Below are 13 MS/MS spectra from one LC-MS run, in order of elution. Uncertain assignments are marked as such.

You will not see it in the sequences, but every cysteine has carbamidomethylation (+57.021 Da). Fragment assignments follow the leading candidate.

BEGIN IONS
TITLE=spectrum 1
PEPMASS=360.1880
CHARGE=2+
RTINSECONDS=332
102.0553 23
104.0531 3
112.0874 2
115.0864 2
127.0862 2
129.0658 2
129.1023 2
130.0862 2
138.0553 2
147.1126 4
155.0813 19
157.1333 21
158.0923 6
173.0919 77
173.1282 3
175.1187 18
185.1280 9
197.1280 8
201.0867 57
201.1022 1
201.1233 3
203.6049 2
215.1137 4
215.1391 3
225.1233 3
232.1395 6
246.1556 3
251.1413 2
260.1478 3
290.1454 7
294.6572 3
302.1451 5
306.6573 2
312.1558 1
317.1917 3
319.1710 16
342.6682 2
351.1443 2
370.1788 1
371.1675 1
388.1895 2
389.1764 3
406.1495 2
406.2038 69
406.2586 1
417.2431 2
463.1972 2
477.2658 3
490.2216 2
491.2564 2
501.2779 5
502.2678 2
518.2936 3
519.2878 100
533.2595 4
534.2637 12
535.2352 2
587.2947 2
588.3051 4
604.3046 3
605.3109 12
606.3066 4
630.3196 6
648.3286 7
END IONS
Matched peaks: 102.0553 [immonium E], 112.0874 [immonium R-17], 158.0923 [y1-17], 173.0919 [a2], 173.1282 [internal LS-28], 175.1187 [y1], 201.0867 [b2], 201.1233 [internal LS], 203.6049 [y4^2+], 215.1137 [y2-17], 232.1395 [y2], 251.1413 [y5-18^2+], 260.1478 [y5^2+], 302.1451 [y3-17], 319.1710 [y3], 388.1895 [y4-18], 389.1764 [y4-17], 406.2038 [y4], 501.2779 [y5-18], 519.2878 [y5], 630.3196 [y6-18], 648.3286 [y6]
Possible sequences:
* AELSSGR (99%)
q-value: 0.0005; Source protein: Uncharacterized protein (AXG93_2584s1480, A0A176VGN8); Organism: Marchantia polymorpha; Neutral mass: 718.361 Da

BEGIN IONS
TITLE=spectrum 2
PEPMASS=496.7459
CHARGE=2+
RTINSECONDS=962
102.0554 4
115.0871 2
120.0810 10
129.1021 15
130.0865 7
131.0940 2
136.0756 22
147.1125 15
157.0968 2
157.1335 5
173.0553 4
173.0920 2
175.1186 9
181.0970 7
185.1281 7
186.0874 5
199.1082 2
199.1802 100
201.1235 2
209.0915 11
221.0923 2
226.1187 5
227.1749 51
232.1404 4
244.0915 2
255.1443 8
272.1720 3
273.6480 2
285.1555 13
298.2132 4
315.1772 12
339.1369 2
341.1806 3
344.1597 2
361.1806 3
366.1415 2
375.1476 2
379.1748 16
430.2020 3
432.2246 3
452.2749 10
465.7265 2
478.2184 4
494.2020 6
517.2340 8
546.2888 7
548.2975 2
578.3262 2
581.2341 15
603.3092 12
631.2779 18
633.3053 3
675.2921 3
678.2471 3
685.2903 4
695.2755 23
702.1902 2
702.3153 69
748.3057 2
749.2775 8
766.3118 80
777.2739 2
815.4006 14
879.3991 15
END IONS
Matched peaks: 157.1335 [internal LA-28], 173.0553 [internal DG], 175.1186 [y1], 185.1281 [internal LA], 186.0874 [internal AN], 199.1802 [a2], 227.1749 [b2], 298.2132 [b3], 315.1772 [y3-64], 339.1369 [y6-18^2+], 375.1476 [y7-17^2+], 379.1748 [y3], 430.2020 [y4-64], 494.2020 [y4], 517.2340 [y5-64], 581.2341 [y5], 631.2779 [y6-64], 678.2471 [y6-17], 695.2755 [y6], 702.3153 [y7-64], 748.3057 [y7-18], 766.3118 [y7], 815.4006 [y8-64], 879.3991 [y8]
Possible sequences:
* ILANSDGM(+15.99)R (99%)
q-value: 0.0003; Source protein: CTLH domain-containing protein (AXG93_392s1340, A0A176WRY7); Organism: Marchantia polymorpha; Neutral mass: 991.477 Da

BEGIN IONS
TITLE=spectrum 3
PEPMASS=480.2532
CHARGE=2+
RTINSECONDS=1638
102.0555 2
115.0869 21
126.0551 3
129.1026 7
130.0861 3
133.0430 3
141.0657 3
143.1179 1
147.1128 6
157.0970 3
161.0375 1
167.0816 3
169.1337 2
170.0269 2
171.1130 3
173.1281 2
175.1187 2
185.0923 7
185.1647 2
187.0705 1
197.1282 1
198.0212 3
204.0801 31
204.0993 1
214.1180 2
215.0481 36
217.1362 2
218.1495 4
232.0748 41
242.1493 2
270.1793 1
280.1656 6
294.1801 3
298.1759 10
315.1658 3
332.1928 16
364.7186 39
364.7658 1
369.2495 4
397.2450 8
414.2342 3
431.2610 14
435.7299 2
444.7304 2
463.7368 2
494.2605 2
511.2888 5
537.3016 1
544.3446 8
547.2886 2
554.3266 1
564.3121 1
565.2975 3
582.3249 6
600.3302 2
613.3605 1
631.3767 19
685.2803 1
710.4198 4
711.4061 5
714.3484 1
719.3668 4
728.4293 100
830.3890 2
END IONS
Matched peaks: 129.1026 [y1-18], 130.0861 [y1-17], 133.0430 [immonium C(cam)], 147.1128 [y1], 157.0970 [internal PS-28], 167.0816 [internal PS-18], 185.0923 [internal PS], 204.0801 [a2], 214.1180 [internal VN], 218.1495 [y2], 232.0748 [b2], 280.1656 [internal PSI-18], 298.1759 [internal PSI], 315.1658 [y3-17], 332.1928 [y3], 364.7186 [y7^2+], 397.2450 [internal PSIV], 414.2342 [y4-17], 431.2610 [y4], 435.7299 [y8-18^2+], 444.7304 [y8^2+], 511.2888 [internal PSIVN], 544.3446 [y5], 582.3249 [internal PSIVNA], 613.3605 [y6-18], 631.3767 [y6], 710.4198 [y7-18], 711.4061 [y7-17], 728.4293 [y7]
Possible sequences:
* ACPSIVNAK (99%)
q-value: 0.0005; Source protein: glycerate dehydrogenase (AXG93_3384s1960, A0A176WGK2); Organism: Marchantia polymorpha; Neutral mass: 958.492 Da

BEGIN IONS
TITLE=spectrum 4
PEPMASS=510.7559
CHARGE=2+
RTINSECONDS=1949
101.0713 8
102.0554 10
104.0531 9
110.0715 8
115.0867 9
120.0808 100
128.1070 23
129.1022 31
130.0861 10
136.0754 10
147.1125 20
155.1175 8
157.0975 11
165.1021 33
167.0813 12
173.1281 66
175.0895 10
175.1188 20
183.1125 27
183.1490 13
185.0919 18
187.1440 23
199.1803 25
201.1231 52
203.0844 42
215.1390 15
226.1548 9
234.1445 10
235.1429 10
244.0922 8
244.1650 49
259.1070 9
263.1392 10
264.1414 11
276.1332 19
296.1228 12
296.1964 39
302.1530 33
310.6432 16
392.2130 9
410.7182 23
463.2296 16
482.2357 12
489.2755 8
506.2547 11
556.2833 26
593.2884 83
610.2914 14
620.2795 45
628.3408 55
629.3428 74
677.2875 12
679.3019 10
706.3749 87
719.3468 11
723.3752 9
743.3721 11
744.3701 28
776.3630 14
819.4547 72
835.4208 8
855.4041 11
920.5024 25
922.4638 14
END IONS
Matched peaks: 104.0531 [immonium M], 175.0895 [a2], 175.1188 [y1], 203.0844 [b2], 302.1530 [b3], 310.6432 [y6^2+], 556.2833 [y6-64], 620.2795 [y6], 719.3468 [y7]
Possible sequences:
* MAVVPM(+15.99)SGGR (90%)
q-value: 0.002; Source protein: valine--tRNA ligase (AXG93_723s1110, A0A176VBH3); Organism: Marchantia polymorpha; Neutral mass: 1019.497 Da
Looks chimeric with: VTLISNSASK [z=2] - 147.1125 [y1], 201.1231 [b2], 234.1445 [y2], 392.2130 [y4], 506.2547 [y5], 593.2884 [y6], 706.3749 [y7], 819.4547 [y8], 920.5024 [y9]

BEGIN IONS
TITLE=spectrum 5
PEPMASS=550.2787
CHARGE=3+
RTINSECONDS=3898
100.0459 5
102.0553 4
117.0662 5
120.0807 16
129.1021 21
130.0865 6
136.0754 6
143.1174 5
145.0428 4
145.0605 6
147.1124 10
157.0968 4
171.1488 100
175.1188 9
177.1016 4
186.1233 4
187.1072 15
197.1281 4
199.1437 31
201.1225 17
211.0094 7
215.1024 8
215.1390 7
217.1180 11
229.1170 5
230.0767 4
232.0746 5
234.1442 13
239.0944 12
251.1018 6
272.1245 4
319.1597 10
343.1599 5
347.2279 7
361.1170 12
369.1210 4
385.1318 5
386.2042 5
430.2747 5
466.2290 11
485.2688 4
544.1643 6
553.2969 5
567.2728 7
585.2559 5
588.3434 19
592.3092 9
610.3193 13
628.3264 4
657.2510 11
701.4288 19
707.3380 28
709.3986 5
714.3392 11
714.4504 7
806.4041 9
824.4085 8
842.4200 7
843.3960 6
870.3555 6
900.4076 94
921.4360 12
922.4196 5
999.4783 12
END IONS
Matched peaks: 102.0553 [a1], 129.1021 [y1-18], 130.0865 [y1-17], 147.1124 [y1], 215.1390 [a2], 217.1180 [y2-17], 234.1442 [y2], 272.1245 [internal GVD], 343.1599 [internal AGVD], 347.2279 [y3], 361.1170 [internal DNM], 386.2042 [internal KEAG], 553.2969 [b5-18], 592.3092 [y5], 610.3193 [b6-18], 628.3264 [b6], 707.3380 [y6], 806.4041 [y7], 824.4085 [b8-18], 842.4200 [b8], 921.4360 [y8]
Possible sequences:
* ELKEAGVDVDNMISK selected as M+1 (90%)
Neutral mass: 1647.814 Da (M+1 peak)
Looks chimeric with: VVGEFTFGDK [z=2] - 199.1437 [b2], 319.1597 [y3], 466.2290 [y4], 567.2728 [y5], 714.3392 [y6], 900.4076 [y8], 999.4783 [y9]

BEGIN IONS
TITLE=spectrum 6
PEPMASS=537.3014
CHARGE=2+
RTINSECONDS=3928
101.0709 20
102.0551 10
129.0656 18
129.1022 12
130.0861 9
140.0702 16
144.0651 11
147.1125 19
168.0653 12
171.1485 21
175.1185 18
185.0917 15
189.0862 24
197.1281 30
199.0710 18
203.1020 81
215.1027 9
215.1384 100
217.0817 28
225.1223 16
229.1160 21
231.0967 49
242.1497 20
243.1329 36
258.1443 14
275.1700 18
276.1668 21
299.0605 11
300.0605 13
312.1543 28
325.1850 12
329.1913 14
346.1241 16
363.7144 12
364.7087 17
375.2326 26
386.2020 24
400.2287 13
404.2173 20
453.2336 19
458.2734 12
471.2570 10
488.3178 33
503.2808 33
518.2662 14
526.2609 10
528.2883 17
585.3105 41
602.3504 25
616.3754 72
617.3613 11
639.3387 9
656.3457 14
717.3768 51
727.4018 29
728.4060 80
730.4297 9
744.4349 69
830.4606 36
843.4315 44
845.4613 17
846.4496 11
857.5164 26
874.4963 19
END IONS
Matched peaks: 101.0709 [immonium Q], 175.1185 [y1], 189.0862 [a2], 199.0710 [b2-18], 217.0817 [b2], 276.1668 [y2], 312.1543 [b3-18], 363.7144 [y6-18^2+], 375.2326 [y3], 471.2570 [internal TLQQ], 488.3178 [y4], 616.3754 [y5], 727.4018 [y6-17], 744.4349 [y6], 857.5164 [y7]
Possible sequences:
* DTLQQLVTR (99%)
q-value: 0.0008; Source protein: Helicase ATP-binding domain-containing protein (AXG93_4316s1000, A0A176VRR5); Organism: Marchantia polymorpha; Neutral mass: 1072.588 Da
Looks chimeric with: EIPGASGVGLAAGGAAPGR [z=3] - 243.1329 [b2], 329.1913 [y3], 400.2287 [y4], 528.2883 [y6], 585.3105 [y7], 656.3457 [y8]

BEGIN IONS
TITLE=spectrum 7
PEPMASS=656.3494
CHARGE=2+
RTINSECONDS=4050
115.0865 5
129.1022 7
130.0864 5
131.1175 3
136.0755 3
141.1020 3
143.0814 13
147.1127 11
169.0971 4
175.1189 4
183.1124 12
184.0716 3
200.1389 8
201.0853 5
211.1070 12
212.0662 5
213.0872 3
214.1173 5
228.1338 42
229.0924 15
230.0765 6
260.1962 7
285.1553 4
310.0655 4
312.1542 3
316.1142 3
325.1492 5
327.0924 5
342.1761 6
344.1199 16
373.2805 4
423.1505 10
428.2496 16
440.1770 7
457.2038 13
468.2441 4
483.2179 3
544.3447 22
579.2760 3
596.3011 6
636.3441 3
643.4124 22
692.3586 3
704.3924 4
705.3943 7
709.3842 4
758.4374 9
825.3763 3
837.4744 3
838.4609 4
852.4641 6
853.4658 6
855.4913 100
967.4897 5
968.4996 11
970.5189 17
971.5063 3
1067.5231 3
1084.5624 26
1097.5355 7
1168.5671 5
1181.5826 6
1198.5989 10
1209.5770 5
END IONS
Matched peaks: 129.1022 [y1-18], 130.0864 [y1-17], 147.1127 [y1], 200.1389 [a2], 211.1070 [b2-17], 213.0872 [internal DP], 228.1338 [b2], 229.0924 [internal NN], 230.0765 [internal ND], 260.1962 [y2], 285.1553 [internal GNL], 312.1542 [internal PDV], 325.1492 [b3-17], 342.1761 [b3], 344.1199 [internal NND], 373.2805 [y3], 428.2496 [y8^2+], 440.1770 [b4-17], 457.2038 [b4], 483.2179 [internal PDVGN], 544.3447 [y5], 596.3011 [internal PDVGNL], 643.4124 [y6], 758.4374 [y7], 825.3763 [b8], 837.4744 [y8-18], 838.4609 [y8-17], 855.4913 [y8], 970.5189 [y9], 1084.5624 [y10], 1181.5826 [y11-17], 1198.5989 [y11]
Possible sequences:
* INNDPDVGNLLK (99%)
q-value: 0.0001; Neutral mass: 1310.684 Da

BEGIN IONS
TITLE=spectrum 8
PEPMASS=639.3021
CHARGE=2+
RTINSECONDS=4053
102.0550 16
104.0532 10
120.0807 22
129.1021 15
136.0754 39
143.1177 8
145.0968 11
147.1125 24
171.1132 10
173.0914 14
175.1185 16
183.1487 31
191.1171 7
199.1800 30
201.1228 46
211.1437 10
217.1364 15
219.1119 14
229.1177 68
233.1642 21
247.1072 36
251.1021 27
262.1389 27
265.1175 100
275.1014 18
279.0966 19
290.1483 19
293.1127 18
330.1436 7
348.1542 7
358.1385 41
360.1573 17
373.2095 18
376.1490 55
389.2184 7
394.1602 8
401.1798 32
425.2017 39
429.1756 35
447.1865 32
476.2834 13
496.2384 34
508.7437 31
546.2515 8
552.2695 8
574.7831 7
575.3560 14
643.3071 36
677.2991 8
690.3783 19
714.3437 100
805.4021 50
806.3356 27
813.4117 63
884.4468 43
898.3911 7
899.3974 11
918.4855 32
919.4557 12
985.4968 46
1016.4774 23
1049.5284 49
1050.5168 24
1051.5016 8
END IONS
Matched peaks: 102.0550 [a1], 120.0807 [immonium F], 129.1021 [y1-18], 136.0754 [immonium Y], 143.1177 [internal AV-28], 145.0968 [internal TA-28], 147.1125 [y1], 171.1132 [internal AV], 173.0914 [internal TA], 191.1171 [internal AF-28], 219.1119 [internal AF], 251.1021 [internal YD-28], 262.1389 [y2], 265.1175 [a2], 275.1014 [b2-18], 279.0966 [internal YD], 290.1483 [internal AFA], 293.1127 [b2], 376.1490 [b3-18], 389.2184 [internal AVAF], 394.1602 [b3], 425.2017 [y3], 447.1865 [b4-18], 496.2384 [y4], 546.2515 [b5-18], 574.7831 [y10^2+], 643.3071 [y5], 714.3437 [y6], 813.4117 [y7], 884.4468 [y8], 985.4968 [y9], 1016.4774 [b9]
Possible sequences:
* EYTAVAFAYDK (90%)
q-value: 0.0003; Neutral mass: 1276.590 Da

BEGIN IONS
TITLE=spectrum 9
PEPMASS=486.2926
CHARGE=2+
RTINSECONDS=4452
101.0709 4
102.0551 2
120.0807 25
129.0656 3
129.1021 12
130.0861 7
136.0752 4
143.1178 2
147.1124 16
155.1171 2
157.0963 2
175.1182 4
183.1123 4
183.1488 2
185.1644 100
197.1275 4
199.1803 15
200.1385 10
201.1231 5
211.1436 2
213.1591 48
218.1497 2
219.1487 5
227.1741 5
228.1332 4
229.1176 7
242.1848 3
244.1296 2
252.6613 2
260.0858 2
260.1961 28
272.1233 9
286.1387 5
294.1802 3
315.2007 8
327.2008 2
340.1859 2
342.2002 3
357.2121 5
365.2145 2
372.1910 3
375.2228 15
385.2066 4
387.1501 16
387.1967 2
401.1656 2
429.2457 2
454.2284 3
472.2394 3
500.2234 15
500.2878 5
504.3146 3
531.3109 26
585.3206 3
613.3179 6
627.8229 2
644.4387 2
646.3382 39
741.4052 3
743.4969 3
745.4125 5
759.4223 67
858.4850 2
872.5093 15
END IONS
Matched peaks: 129.1021 [y1-18], 130.0861 [y1-17], 147.1124 [y1], 157.0963 [internal GV], 185.1644 [a2], 199.1803 [internal LI-28], 201.1231 [internal ID-28], 213.1591 [b2], 227.1741 [internal LI], 229.1176 [internal ID], 242.1848 [y2-18], 260.1961 [y2], 272.1233 [internal DGV], 286.1387 [internal IDG], 342.2002 [internal LID], 357.2121 [y3-18], 375.2228 [y3], 385.2066 [internal IDGV], 387.1501 [internal DGVD], 531.3109 [y5], 646.3382 [y6], 741.4052 [y7-18], 759.4223 [y7], 872.5093 [y8]
Possible sequences:
* VLIDGVDIK (50%)
* VLLDGVDIK (50%)
Leucine and isoleucine cannot be told apart here.
Neutral mass: 970.571 Da

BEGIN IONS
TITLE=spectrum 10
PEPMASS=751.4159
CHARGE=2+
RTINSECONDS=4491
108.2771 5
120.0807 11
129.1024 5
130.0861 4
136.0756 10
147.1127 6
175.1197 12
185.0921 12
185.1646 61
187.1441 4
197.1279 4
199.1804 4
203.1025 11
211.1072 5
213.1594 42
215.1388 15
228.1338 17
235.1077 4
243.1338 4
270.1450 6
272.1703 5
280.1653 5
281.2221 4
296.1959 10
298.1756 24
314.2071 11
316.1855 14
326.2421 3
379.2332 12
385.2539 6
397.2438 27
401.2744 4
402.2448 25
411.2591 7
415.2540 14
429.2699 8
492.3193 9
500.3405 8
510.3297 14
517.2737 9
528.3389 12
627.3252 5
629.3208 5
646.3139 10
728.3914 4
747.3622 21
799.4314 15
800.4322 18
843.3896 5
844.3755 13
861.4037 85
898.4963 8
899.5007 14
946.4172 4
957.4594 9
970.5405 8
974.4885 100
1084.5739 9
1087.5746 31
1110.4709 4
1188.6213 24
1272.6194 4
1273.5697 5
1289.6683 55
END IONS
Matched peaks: 175.1197 [y1], 185.0921 [internal TT-18], 185.1646 [a2], 187.1441 [internal IT-28], 197.1279 [internal IT-18], 203.1025 [internal TT], 213.1594 [b2], 215.1388 [internal IT], 228.1338 [internal IN], 296.1959 [b3-18], 298.1756 [internal ITT-18], 314.2071 [b3], 316.1855 [internal ITT], 397.2438 [b4-18], 402.2448 [y4], 415.2540 [b4], 429.2699 [internal ITTL], 500.3405 [a5], 510.3297 [b5-18], 517.2737 [y5], 528.3389 [b5], 646.3139 [y6], 747.3622 [y7], 843.3896 [y8-18], 844.3755 [y8-17], 861.4037 [y8], 957.4594 [y9-17], 974.4885 [y9], 1087.5746 [y10], 1188.6213 [y11], 1289.6683 [y12]
Possible sequences:
* VITTLINTEDGGIR (99%)
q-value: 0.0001; Source protein: TOG domain-containing protein (AXG93_1860s1130, A0A176VEH6); Organism: Marchantia polymorpha; Neutral mass: 1500.817 Da

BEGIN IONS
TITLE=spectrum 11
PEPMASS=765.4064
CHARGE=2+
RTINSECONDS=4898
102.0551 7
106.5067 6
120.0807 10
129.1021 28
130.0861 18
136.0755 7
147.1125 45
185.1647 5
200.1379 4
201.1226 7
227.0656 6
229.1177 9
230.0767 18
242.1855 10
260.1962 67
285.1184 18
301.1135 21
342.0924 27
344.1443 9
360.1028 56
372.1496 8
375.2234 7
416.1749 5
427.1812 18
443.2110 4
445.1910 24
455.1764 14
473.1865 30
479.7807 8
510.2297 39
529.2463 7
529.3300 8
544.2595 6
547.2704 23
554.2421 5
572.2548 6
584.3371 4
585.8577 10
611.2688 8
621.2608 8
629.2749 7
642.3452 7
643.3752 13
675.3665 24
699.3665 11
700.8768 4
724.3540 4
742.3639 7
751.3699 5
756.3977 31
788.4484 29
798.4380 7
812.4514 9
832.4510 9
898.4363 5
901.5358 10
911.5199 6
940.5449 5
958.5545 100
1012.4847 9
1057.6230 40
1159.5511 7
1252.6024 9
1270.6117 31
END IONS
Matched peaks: 102.0551 [a1], 129.1021 [y1-18], 130.0861 [y1-17], 147.1125 [y1], 201.1226 [internal DL-28], 227.0656 [b2-18], 229.1177 [internal DL], 242.1855 [y2-18], 260.1962 [y2], 342.0924 [b3-18], 344.1443 [internal DDL], 360.1028 [b3], 375.2234 [y3], 416.1749 [internal KGDD], 443.2110 [internal DDLV], 445.1910 [a4], 455.1764 [b4-18], 473.1865 [b4], 479.7807 [y9^2+], 544.2595 [a5], 547.2704 [y5], 554.2421 [b5-18], 572.2548 [b5], 585.8577 [y11^2+], 611.2688 [b6-18], 629.2749 [b6], 643.3752 [y12^2+], 675.3665 [y6], 700.8768 [y13^2+], 724.3540 [b7-18], 742.3639 [b7], 756.3977 [precursor-18^2+], 788.4484 [y7], 901.5358 [y8], 940.5449 [y9-18], 958.5545 [y9], 1057.6230 [y10], 1252.6024 [b12-18], 1270.6117 [b12]
Possible sequences:
* EDDLVGLLKGDDIK (99%)
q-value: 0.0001; Source protein: 20 kDa chaperonin, chloroplastic (AXG93_1040s1240, A0A176VF36); Organism: Marchantia polymorpha; Neutral mass: 1528.798 Da

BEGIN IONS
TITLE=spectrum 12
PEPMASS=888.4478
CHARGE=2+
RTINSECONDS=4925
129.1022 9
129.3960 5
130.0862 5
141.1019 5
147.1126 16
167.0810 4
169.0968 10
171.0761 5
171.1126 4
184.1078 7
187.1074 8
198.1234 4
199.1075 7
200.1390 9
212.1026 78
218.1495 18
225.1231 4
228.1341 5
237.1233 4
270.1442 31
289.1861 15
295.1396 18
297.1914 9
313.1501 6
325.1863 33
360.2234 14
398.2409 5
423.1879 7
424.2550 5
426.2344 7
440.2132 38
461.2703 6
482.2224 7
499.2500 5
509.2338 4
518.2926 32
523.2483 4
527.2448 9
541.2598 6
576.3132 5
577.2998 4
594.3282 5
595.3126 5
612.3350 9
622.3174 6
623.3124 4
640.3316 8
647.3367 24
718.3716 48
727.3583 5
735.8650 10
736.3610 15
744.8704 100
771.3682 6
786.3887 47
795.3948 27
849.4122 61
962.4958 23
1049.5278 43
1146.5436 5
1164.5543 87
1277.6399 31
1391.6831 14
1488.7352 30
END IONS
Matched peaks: 129.1022 [y1-18], 130.0862 [y1-17], 147.1126 [y1], 169.0968 [b2-18], 171.1126 [internal TP-28], 184.1078 [internal PN-28], 187.1074 [b2], 199.1075 [internal TP], 200.1390 [y2-18], 212.1026 [internal PN], 218.1495 [y2], 228.1341 [internal NI], 270.1442 [b3-18], 289.1861 [y3], 295.1396 [internal TPN-18], 313.1501 [internal TPN], 325.1863 [internal PNI], 360.2234 [y4], 426.2344 [internal TPNI], 440.2132 [internal PNID], 461.2703 [y5], 482.2224 [b5-17], 499.2500 [b5], 518.2926 [y6], 527.2448 [internal PNIDS], 594.3282 [b6-18], 595.3126 [b6-17], 612.3350 [b6], 640.3316 [internal PNIDSL], 647.3367 [y7], 718.3716 [y8], 727.3583 [b7], 735.8650 [y15-18^2+], 736.3610 [y15-17^2+], 744.8704 [y15^2+], 786.3887 [y16-18^2+], 795.3948 [y16^2+], 849.4122 [y9], 962.4958 [y10], 1049.5278 [y11], 1146.5436 [y12-18], 1164.5543 [y12], 1277.6399 [y13], 1391.6831 [y14], 1488.7352 [y15]
Possible sequences:
* VSTPNIDSLMAEGTAAAK (99%)
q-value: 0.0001; Neutral mass: 1774.881 Da

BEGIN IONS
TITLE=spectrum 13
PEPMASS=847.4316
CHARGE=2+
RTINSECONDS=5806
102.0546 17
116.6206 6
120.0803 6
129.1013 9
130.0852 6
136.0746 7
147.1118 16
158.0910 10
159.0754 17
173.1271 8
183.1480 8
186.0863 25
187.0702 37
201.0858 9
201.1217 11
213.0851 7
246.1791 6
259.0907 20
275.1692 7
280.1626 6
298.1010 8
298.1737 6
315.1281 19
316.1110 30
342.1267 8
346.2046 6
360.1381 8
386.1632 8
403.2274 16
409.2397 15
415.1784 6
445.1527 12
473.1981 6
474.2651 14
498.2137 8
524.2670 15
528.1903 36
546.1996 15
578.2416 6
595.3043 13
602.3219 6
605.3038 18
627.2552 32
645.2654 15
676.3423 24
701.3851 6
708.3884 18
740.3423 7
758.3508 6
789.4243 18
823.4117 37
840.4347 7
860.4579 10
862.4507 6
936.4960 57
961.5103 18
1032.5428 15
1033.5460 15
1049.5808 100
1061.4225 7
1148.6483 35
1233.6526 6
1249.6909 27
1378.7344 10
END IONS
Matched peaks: 102.0546 [immonium E], 129.1013 [y1-18], 130.0852 [y1-17], 136.0746 [immonium Y], 147.1118 [y1], 159.0754 [a2], 173.1271 [internal TV-28], 187.0702 [b2], 201.0858 [internal AE], 201.1217 [internal TV], 246.1791 [y2], 259.0907 [internal EE], 298.1010 [b3-18], 316.1110 [b3], 342.1267 [internal EET-18], 360.1381 [internal EET], 409.2397 [y3], 415.1784 [internal DLAD], 445.1527 [b4], 524.2670 [y4], 528.1903 [b5-18], 546.1996 [b5], 595.3043 [y5], 627.2552 [b6-18], 645.2654 [b6], 708.3884 [y6], 740.3423 [b7-18], 758.3508 [b7], 823.4117 [y7], 936.4960 [y8], 1032.5428 [y9-17], 1033.5460 [y9-17 isotope], 1049.5808 [y9], 1148.6483 [y10], 1249.6909 [y11], 1378.7344 [y12]
Possible sequences:
* DAEETVIIDLADYVK (99%)
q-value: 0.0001; Source protein: ribose-5-phosphate isomerase (AXG93_4332s1150, A0A176W2D7); Organism: Marchantia polymorpha; Neutral mass: 1692.849 Da

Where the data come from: Biological source: Marchantia polymorpha. Conditions of this sample: run type: fraction series; material: thallus with rhizoids; pooled conditions: Tak-1, Tak-2, Mpfer-1, Mpmri-1; extract: strong cation exchange fractionation; fraction: SCX fraction 5. Digestion enzyme: trypsin. Spectra were acquired by HCD fragmentation; the instrument was Q Exactive Plus.